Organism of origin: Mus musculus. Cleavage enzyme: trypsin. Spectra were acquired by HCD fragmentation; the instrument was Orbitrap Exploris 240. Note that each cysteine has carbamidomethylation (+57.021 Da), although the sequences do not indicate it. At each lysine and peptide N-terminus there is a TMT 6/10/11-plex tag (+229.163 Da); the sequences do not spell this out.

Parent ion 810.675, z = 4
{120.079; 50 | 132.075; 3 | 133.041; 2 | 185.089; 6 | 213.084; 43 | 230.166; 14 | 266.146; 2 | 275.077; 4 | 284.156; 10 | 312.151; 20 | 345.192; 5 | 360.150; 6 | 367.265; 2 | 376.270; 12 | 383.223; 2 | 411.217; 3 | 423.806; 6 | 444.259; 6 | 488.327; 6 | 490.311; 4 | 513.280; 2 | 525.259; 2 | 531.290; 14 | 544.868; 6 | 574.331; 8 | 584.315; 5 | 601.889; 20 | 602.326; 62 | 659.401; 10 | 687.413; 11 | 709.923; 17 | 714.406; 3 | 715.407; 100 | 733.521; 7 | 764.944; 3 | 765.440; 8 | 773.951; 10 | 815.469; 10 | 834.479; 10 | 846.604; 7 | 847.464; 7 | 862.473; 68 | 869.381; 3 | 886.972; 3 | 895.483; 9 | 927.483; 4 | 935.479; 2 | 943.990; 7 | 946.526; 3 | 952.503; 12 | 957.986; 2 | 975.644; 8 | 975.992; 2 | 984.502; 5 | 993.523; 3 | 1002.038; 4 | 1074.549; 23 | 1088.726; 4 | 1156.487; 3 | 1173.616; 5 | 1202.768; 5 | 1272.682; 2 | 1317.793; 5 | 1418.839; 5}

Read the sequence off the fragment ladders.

The precursor has m/z 810.675 and charge 4+, which gives a neutral mass of 3238.671 Da.

y ions: C-terminus first, starting mass water plus a proton (19.018):
y1 376.270: +357.252 = K(+229.16)
y2 733.521: +357.251 = K(+229.16)
y3 846.604: +113.083 = L/I
y4 975.644: +129.040 = E
y5 1088.726: +113.082 = L/I
y6 1202.768: +114.042 = N
y7 1317.793: +115.025 = D
y8 1418.839: +101.046 = T
From the last y ion to the whole peptide (MH+): 1820.84 = an unassigned stretch

b fragments, read from the N-terminus, starting with one proton (1.007):
b1 345.192: +344.185 = D with the terminal +229.16
b2 444.259: +99.067 = V
b3 531.290: +87.031 = S
b4 602.326: +71.036 = A
b5 715.407: +113.081 = L/I
b6 862.473: +147.066 = F
b8 1074.549: +212.076 = a gap that may be D + P (this step gives no order)
b9 1173.616: +99.067 = V
b10 1272.682: +99.066 = V

Joining the ladders at b 1272.682 and y 1418.839: 549.16 = an unassigned stretch

From these steps alone: DVSALF[212.076 Da]VV[549.16 Da]TDNLELKK. L = Leu or Ile.

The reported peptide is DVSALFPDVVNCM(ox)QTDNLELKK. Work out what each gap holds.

Gap 212.076 -> PD (212.080)
Gap 549.16 -> NC(cam)M(ox)Q (549.168)
Whole peptide: calculated 3238.719 Da, measured 3238.671.

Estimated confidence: high, 99%
Peak annotations:
- 376.27: y1
- 733.52: y2
- 367.27: y2^2+
- 846.60: y3
- 423.81: y3^2+
- 975.64: y4
- 488.33: y4^2+
- 1088.73: y5
- 544.87: y5^2+
- 1202.77: y6
- 601.89: y6^2+
- 1317.79: y7
- 659.40: y7^2+
- 1418.84: y8
- 709.92: y8^2+
- 773.95: y9^2+
- 847.46: y10^2+
- 927.48: y11^2+
- 984.50: y12^2+
- 345.19: b1
- 444.26: b2
- 531.29: b3
- 602.33: b4
- 715.41: b5
- 862.47: b6
- 1074.55: b8
- 1173.62: b9
- 1272.68: b10
- 764.94: y9-H2O^2+
- 765.44: y9-NH3^2+
- 815.47: y10-CH4SO^2+
- 895.48: y11-CH4SO^2+
- 952.50: y12-CH4SO^2+
- 975.99: y12-NH3^2+
- 513.28: b3-H2O
- 584.32: b4-H2O
- 574.33: a4
- 687.41: a5
- 834.48: a6
- 185.09: internal PD-CO
- 213.08: internal PD
- 275.08: internal NC
- 312.15: internal PDV
- 360.15: internal FPD
- 411.22: internal PDVV
- 525.26: internal PDVVN
- 120.08: immonium F
- 133.04: immonium C(cam)
- 230.17: intact tag